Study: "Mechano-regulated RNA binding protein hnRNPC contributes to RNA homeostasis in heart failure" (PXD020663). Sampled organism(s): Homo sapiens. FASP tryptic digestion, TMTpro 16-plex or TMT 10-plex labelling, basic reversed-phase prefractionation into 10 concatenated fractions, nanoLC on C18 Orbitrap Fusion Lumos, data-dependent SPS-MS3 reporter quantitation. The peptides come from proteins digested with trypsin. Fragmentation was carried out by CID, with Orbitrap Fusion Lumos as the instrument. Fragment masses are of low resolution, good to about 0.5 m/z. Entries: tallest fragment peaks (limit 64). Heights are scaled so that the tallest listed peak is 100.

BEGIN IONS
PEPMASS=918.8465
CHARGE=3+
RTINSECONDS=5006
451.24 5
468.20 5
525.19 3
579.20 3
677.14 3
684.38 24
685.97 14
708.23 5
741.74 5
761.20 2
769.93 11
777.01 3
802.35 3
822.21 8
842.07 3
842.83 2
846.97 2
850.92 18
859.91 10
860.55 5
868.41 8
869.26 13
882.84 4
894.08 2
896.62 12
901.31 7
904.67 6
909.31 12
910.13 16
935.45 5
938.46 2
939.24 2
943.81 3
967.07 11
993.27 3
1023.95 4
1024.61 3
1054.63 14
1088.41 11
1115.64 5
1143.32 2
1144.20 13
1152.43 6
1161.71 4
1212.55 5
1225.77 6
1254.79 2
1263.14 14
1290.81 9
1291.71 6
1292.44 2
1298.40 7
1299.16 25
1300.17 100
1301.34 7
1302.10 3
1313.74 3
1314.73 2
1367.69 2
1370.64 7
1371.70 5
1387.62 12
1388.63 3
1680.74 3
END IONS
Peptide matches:
1. [TMTpro]-YGPFVADFADK[TMTpro]LNEQK[TMTpro] (0.99)
Modifications: a TMTpro tag on the N-terminus, a TMTpro tag on K11 and a TMTpro tag on K16
Calculated mass: 2753.5210 Da
Error: -1.2 ppm
Explained intensity: 26%
Bonds covered: 10 of 15
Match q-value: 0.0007
Source protein: ATP synthase peripheral stalk subunit b, mitochondrial (ATP5PB, P24539)
Taxon: Homo sapiens
Neutral mass: 2753.518 Da
Order not shown by the fragments: P3-V5, A6-D7, F8-D10
Fragment matches: 451.24: y1; 468.20: b1; 525.19: b2; 579.20: y2; 684.38: y6^2; 708.23: y3; 850.92: y9^2; 868.41: b5; 935.45: y5; 967.07: b12^2; 1023.95: b13^2; 1054.63: b7; 1088.41: b14^2; 1115.64: y14^2; 1367.69: y6; 1387.62: b10; 1388.63: b10 isotope